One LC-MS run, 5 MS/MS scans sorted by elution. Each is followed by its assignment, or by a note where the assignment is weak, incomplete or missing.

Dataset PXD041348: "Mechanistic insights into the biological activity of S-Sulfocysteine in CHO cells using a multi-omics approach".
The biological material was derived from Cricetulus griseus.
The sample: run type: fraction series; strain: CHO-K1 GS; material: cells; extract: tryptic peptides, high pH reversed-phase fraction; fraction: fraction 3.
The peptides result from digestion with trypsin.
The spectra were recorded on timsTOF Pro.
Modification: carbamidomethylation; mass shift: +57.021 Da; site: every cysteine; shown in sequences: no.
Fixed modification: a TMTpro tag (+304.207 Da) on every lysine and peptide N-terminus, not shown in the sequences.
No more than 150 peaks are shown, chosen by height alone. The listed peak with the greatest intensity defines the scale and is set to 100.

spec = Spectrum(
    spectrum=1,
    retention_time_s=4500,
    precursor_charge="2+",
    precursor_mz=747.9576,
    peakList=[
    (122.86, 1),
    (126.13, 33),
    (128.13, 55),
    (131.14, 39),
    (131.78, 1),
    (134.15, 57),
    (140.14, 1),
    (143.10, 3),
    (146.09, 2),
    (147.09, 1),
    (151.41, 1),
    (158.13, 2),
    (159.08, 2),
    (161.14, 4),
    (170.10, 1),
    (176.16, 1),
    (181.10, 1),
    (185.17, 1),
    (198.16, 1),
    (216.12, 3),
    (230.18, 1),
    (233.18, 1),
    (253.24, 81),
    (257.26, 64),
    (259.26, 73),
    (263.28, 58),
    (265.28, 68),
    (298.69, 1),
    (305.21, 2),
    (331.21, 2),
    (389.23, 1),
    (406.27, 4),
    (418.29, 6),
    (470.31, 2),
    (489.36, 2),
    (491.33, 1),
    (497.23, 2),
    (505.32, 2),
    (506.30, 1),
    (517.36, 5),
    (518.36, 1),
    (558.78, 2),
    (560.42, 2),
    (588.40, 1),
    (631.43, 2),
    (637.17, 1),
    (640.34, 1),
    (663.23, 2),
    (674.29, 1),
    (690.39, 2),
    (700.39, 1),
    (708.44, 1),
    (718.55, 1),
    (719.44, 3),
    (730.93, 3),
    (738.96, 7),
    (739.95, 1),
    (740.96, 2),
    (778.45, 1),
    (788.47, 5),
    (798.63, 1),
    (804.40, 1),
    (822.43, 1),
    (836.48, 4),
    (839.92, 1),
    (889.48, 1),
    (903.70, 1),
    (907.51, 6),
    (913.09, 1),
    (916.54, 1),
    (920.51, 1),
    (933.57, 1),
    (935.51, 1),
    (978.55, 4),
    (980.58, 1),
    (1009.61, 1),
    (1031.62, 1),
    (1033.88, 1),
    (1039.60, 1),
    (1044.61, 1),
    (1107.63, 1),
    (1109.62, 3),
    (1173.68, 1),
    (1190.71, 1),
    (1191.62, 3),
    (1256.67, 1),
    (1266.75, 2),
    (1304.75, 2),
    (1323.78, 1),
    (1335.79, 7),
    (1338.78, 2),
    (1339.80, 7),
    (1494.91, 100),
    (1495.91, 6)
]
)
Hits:
- LVAAEQQK (0.90)
Peak assignments: 126.13 -> tag reporter | 128.13 -> tag reporter | 131.14 -> tag reporter | 134.15 -> tag reporter | 305.21 -> tag ion | 418.29 -> b1 | 489.36 -> a2 | 517.36 -> b2 | 518.36 -> b2 13C | 560.42 -> a3 | 588.40 -> b3 | 738.96 -> precursor-H2O++ | 788.47 -> b5 | 836.48 -> y4 | 907.51 -> y5 | 916.54 -> b6 | 978.55 -> y6 | 1044.61 -> b7 | 1494.91 -> precursor | 1495.91 -> precursor 13C

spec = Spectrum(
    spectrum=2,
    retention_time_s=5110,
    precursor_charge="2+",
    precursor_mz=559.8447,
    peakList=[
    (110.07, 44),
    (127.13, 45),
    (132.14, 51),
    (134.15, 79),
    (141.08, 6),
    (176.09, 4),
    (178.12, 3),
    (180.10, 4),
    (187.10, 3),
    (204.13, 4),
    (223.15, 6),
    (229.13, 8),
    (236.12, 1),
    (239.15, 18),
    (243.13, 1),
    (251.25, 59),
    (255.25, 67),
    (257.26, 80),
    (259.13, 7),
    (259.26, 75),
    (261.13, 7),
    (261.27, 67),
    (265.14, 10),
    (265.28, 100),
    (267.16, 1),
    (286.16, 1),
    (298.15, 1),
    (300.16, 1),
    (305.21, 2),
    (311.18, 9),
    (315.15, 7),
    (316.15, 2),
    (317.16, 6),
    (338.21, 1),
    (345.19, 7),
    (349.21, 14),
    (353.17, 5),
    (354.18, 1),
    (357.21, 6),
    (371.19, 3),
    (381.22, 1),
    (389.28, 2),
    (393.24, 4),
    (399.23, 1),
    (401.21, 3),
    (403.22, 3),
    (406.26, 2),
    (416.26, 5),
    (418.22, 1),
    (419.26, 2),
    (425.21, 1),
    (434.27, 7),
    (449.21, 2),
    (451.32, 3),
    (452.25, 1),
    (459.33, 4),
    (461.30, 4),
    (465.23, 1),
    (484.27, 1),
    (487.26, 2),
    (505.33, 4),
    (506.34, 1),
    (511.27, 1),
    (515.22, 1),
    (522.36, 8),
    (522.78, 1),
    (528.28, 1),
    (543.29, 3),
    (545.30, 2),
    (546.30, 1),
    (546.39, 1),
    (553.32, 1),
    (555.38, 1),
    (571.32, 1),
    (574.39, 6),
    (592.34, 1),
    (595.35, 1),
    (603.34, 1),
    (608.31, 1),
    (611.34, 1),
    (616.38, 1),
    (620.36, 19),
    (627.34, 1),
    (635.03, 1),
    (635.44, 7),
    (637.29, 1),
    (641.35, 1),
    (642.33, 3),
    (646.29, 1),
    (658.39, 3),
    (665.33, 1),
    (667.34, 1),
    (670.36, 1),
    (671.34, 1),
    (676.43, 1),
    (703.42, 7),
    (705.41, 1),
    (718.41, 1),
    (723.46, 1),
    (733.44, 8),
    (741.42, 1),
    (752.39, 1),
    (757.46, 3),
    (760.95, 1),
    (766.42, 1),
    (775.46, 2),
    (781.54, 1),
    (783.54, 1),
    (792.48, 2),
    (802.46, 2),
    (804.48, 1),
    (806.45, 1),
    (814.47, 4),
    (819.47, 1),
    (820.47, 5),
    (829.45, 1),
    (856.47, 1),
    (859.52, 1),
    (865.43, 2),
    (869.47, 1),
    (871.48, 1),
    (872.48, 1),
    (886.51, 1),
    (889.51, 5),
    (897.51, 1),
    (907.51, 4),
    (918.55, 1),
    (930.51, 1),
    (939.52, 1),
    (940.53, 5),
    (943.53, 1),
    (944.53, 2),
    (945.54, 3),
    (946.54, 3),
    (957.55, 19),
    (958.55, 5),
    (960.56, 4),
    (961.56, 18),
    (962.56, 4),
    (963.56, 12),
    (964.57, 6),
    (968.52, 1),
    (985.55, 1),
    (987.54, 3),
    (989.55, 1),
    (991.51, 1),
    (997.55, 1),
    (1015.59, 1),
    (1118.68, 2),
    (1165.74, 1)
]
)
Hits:
- GVLEQLR (0.90)
Peak assignments: 127.13 -> tag reporter | 132.14 -> tag reporter | 134.15 -> tag reporter | 305.21 -> tag ion | 399.23 -> y3-NH3 | 416.26 -> y3 | 461.30 -> b2 | 528.28 -> y4-NH3 | 545.30 -> y4 | 546.30 -> y4 13C | 546.39 -> a3 | 574.39 -> b3 | 641.35 -> y5-NH3 | 658.39 -> y5 | 703.42 -> b4 | 757.46 -> y6 | 814.47 -> b5-NH3 | 1118.68 -> precursor
Probable co-eluting peptide: TVDLSSHLAK (3+, m/z 560.34): 451.32 -> y1 | 522.36 -> y2 | 620.36 -> b3 | 733.44 -> b4 | 820.47 -> b5 | 859.52 -> y5

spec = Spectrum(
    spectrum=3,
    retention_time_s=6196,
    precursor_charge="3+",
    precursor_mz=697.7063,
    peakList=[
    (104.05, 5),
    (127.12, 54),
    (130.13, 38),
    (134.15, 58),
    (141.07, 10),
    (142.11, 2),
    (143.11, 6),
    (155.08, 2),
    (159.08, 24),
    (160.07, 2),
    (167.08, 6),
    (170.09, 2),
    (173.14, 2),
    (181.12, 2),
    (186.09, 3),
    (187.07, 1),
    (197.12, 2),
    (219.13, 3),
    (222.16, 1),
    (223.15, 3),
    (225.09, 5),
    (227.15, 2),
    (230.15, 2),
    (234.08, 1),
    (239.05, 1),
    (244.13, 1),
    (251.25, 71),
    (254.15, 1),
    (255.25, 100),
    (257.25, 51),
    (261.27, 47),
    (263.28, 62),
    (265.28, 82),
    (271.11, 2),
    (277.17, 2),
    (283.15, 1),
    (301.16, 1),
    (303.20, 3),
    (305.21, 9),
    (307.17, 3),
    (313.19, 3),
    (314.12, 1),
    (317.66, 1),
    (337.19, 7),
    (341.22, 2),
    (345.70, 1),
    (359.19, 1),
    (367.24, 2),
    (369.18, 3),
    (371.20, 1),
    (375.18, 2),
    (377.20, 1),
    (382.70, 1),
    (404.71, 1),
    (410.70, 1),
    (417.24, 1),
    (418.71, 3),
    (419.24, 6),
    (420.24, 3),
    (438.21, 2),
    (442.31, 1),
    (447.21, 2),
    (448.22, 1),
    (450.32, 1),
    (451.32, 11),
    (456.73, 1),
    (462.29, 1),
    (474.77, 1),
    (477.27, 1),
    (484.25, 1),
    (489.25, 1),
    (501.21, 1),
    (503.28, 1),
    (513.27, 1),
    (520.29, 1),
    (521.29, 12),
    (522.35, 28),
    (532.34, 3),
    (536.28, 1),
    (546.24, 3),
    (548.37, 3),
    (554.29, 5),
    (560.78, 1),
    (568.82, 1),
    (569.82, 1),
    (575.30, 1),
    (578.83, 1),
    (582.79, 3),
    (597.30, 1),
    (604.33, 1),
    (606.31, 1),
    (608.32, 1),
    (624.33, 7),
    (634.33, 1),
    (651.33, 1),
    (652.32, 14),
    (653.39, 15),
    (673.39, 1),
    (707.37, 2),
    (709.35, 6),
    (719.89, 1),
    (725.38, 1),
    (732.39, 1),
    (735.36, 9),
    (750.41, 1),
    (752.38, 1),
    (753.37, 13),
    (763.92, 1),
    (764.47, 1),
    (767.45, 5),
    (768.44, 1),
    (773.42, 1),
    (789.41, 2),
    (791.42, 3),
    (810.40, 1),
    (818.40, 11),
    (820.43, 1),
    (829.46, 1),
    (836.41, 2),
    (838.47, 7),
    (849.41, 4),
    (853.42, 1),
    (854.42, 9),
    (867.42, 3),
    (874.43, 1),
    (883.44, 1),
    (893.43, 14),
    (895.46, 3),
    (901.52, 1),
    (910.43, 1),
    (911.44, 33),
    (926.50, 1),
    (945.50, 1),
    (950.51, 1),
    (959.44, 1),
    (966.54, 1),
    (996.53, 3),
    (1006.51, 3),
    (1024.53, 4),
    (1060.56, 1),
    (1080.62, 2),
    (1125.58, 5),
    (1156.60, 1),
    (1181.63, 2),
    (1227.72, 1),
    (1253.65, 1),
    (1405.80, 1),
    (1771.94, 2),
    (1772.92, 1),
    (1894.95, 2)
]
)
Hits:
- DTMTTGLTGAANMAK (0.99)
Peak assignments: 104.05 -> M immonium | 127.12 -> tag reporter | 130.13 -> tag reporter | 134.15 -> tag reporter | 305.21 -> tag ion | 451.32 -> y1 | 503.28 -> b2-H2O | 521.29 -> b2 | 522.35 -> y2 | 624.33 -> a3 | 634.33 -> b3-H2O | 652.32 -> b3 | 653.39 -> y3 | 725.38 -> a4 | 735.36 -> b4-H2O | 750.41 -> y4-NH3 | 753.37 -> b4 | 767.45 -> y4 | 836.41 -> b5-H2O | 838.47 -> y5 | 854.42 -> b5 | 883.44 -> a6 | 893.43 -> b6-H2O | 911.44 -> b6 | 966.54 -> y7 | 996.53 -> a7 | 1006.51 -> b7-H2O | 1024.53 -> b7 | 1125.58 -> b8 | 1253.65 -> b10

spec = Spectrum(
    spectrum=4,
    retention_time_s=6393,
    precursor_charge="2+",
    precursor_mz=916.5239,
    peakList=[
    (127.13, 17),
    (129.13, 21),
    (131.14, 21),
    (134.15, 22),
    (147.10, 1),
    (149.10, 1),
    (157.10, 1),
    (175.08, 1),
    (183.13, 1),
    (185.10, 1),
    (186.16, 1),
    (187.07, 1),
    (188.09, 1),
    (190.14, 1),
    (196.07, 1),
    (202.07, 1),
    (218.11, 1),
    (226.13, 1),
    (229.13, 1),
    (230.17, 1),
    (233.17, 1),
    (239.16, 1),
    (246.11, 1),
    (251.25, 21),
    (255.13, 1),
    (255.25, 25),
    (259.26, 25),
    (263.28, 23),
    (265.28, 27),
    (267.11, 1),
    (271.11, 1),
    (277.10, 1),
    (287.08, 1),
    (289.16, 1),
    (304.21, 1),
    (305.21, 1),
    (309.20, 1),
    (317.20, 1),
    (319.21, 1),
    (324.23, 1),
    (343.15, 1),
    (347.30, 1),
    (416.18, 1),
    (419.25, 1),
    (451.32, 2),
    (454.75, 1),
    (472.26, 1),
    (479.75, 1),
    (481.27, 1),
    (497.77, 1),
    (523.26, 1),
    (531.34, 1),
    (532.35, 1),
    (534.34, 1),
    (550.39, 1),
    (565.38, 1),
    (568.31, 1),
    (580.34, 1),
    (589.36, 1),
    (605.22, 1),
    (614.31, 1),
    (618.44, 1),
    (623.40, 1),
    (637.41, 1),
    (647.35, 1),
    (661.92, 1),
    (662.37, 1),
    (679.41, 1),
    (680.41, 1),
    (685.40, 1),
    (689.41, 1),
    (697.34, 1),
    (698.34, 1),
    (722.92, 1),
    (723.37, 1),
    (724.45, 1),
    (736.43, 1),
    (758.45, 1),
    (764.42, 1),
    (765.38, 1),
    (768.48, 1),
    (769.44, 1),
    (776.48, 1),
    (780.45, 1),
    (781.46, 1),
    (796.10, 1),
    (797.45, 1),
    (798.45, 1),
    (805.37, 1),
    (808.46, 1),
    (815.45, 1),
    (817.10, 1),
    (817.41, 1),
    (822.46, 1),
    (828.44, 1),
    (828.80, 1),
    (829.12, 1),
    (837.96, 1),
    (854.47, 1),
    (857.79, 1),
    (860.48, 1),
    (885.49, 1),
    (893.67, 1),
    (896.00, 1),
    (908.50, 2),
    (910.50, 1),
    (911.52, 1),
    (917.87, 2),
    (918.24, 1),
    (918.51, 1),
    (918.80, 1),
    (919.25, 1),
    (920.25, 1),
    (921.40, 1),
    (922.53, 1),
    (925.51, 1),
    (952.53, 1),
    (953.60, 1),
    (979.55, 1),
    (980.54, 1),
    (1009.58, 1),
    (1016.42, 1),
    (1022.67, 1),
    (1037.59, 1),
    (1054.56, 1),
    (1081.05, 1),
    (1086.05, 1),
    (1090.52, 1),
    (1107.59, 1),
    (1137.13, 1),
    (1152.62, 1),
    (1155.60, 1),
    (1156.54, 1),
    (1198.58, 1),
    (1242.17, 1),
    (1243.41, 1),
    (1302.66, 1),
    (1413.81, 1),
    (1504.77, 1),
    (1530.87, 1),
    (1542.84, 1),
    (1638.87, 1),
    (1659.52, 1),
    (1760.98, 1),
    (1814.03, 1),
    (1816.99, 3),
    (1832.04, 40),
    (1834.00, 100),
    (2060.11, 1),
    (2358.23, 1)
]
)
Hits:
- GGGLFSVGETTAK (0.60)
Peak assignments: 127.13 -> tag reporter | 129.13 -> tag reporter | 131.14 -> tag reporter | 134.15 -> tag reporter | 419.25 -> b2 | 451.32 -> y1 | 589.36 -> b4 | 623.40 -> y3 | 724.45 -> y4 | 736.43 -> b5 | 910.50 -> y6 | 922.53 -> b7 | 979.55 -> b8 | 1009.58 -> y7 | 1413.81 -> y11 | 1832.04 -> precursor

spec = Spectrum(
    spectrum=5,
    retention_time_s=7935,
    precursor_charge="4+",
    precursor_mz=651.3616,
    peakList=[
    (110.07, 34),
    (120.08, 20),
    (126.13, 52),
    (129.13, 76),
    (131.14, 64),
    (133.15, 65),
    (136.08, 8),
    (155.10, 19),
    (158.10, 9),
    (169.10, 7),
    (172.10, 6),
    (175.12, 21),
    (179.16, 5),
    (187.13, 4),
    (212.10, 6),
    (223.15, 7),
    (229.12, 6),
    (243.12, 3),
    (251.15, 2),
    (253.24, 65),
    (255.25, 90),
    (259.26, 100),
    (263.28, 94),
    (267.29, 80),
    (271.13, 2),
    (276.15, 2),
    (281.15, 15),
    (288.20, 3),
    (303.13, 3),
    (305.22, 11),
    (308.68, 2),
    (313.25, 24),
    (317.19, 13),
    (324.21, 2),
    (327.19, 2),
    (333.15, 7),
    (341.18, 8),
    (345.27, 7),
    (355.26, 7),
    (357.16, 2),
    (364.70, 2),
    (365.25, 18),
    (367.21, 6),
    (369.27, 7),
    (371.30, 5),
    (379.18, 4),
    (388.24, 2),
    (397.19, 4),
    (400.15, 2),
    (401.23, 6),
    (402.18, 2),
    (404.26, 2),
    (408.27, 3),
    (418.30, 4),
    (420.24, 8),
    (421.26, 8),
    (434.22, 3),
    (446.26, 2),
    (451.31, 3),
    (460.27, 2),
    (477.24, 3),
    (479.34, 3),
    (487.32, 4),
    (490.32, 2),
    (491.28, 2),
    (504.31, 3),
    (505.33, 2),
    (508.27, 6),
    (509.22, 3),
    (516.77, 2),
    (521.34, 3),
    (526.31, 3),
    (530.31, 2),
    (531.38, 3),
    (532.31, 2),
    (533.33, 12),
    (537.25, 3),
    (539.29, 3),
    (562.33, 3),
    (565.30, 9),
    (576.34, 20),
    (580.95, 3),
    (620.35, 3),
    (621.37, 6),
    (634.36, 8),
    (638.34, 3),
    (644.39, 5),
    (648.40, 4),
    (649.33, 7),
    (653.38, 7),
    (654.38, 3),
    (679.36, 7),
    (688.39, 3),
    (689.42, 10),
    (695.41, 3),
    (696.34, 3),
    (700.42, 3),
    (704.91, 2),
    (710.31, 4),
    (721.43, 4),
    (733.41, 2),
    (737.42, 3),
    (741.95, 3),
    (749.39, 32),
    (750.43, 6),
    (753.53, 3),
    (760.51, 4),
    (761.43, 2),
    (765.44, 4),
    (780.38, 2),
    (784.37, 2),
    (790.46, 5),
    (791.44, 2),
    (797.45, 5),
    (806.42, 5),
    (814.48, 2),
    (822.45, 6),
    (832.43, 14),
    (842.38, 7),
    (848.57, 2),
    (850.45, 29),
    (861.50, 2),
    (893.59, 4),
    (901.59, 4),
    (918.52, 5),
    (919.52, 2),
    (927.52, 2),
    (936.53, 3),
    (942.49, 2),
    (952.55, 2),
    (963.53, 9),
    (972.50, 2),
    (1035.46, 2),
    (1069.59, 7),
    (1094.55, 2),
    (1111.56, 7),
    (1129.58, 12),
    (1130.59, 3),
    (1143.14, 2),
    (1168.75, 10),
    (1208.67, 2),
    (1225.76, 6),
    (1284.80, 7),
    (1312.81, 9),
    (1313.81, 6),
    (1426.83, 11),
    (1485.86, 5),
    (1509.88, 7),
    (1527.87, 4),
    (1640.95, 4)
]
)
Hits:
- DITDTLVAINIPNGAHHLDLR (0.99)
Peak assignments: 110.07 -> H immonium | 126.13 -> tag reporter | 129.13 -> tag reporter | 131.14 -> tag reporter | 133.15 -> tag reporter | 175.12 -> y1 | 288.20 -> y2 | 305.22 -> tag ion | 327.19 -> y5++ | 420.24 -> b1 | 505.33 -> a2 | 508.27 -> y9-NH3++ | 516.77 -> y9++ | 533.33 -> b2 | 565.30 -> y10++ | 634.36 -> b3 | 653.38 -> y5 | 654.38 -> y5 13C | 749.39 -> b4 | 822.45 -> a5 | 832.43 -> b5-H2O | 850.45 -> b5 | 918.52 -> y17-H2O++ | 927.52 -> y17++ | 963.53 -> b6 | 1111.56 -> y10-H2O | 1129.58 -> y10 | 1130.59 -> y10 13C